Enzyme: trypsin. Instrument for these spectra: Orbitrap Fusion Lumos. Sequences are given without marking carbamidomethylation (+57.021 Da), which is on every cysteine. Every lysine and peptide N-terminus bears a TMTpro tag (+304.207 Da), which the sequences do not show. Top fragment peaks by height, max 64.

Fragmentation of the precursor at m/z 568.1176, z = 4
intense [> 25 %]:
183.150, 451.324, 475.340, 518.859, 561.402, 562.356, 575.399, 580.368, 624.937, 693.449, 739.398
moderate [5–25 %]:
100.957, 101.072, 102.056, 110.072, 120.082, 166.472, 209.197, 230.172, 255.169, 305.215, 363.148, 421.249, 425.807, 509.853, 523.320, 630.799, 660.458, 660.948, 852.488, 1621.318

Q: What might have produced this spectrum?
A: KLVSIVAEQLEK - 99%

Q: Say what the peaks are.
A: {"Imm-Q": 101.072, "Imm-E": 102.056, "intact tag": 305.215, "b2^2": 425.807, "y1": 451.324, "b3^2": 475.340, "b4-18^2": 509.853, "b4^2": 518.859, "y2-18": 562.356, "b5^2": 575.399, "y2": 580.368, "b6^2": 624.937, "b7^2": 660.458, "y3": 693.449}